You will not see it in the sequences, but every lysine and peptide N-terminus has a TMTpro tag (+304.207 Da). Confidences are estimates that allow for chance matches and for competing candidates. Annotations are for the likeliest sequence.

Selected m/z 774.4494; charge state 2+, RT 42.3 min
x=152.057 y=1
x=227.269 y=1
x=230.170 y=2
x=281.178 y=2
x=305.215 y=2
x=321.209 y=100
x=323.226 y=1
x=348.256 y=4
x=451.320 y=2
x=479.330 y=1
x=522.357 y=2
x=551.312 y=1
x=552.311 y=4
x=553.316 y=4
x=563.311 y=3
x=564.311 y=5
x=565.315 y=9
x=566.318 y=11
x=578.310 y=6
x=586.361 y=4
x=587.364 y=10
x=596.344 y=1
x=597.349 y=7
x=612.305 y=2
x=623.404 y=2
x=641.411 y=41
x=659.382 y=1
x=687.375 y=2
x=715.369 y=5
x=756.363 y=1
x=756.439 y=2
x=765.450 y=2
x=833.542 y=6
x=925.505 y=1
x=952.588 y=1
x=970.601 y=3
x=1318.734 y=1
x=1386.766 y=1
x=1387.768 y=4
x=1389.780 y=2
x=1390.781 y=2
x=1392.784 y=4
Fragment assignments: y1 +K at 451.32 | y2 +A at 522.36 | y3 +T at 623.40 | y5 +PI at 833.54 | y6 +H at 970.60 | b3 +TGD at 578.31 | b4 +H at 715.37 | b6 +PI at 925.51 | y6-H2O at 952.59 | y8-NH3^2 at 563.31 | a4 at 687.38 | p-H2O^2 at 765.45 | whole tag at 305.22
Best hit: TGDHPITAK, 70%
Measured neutral mass: 1546.884 Da

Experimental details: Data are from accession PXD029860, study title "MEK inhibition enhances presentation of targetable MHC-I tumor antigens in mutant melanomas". Species of origin: Homo sapiens. MHC-I peptide immunoprecipitation from melanoma cell lines treated with MEK inhibitors (binimetinib or trametinib), multiplexed quantitative LC-MS/MS on Orbitrap Q Exactive HF-X or Orbitrap Exploris 480. Recorded for this sample: strain: SK-MEL-28; material: melanoma cells. Peptides were generated by digestion with trypsin. Fragment spectra were generated by HCD and measured on Orbitrap Exploris 480.